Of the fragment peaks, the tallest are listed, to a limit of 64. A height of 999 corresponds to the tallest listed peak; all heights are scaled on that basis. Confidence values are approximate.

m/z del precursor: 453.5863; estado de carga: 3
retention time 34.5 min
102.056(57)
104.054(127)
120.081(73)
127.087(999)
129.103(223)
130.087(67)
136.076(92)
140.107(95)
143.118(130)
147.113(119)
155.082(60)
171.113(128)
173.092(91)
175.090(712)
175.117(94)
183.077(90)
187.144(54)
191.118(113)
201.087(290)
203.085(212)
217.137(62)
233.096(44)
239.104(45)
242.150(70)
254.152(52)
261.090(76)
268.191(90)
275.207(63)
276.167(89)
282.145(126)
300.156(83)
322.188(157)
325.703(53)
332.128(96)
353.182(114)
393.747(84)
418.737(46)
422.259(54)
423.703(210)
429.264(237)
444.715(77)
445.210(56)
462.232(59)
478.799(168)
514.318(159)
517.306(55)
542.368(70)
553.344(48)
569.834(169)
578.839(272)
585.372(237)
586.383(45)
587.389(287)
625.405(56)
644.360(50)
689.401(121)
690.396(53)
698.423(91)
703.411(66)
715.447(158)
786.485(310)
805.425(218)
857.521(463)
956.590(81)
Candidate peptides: {"AMEAVAAQGK[Propionyl]AKK": "80%", "AMEAVAAQGKAK[Propionyl]K": "5%"}
Source protein: Phosphoglycerate mutase 1 (PGAM1, P18669)
Protein positions: 242-254
Neutral mass: 1357.737 Da
Peak labels (first sequence): 175.090 = a2; 857.521 = y8; 786.485 = y7; 201.087 = internal EA; 587.389 = y5; 578.839 = y11 2+; 429.264 = y8 2+; 129.103 = y1-H2O; 203.085 = b2; 569.834 = y11-H2O 2+; 478.799 = y9 2+; 514.318 = y10 2+; 715.447 = y6; 143.118 = internal AV-CO; 171.113 = internal AV; 104.054 = Imm-M; 282.145 = internal EAV-H2O; 147.113 = y1; 332.128 = b3; 173.092 = internal EA-CO; 698.423 = y6-NH3; 183.077 = internal EA-H2O; 393.747 = y7 2+; 300.156 = internal EAV; 956.590 = y9; 261.090 = internal ME; 242.150 = internal GK[Propionyl]; 130.087 = y1-NH3; 275.207 = y2; 102.056 = Imm-E; 644.360 = y12 2+; 233.096 = internal ME-CO

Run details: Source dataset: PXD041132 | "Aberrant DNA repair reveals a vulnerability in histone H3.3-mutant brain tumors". This one is from Homo sapiens. Experimental condition: strain: U2OS; material: cells (histone gel bands from total extract). The protein sample was treated with trypsin for digestion. Fragmentation: HCD; instrument: Q Exactive HF.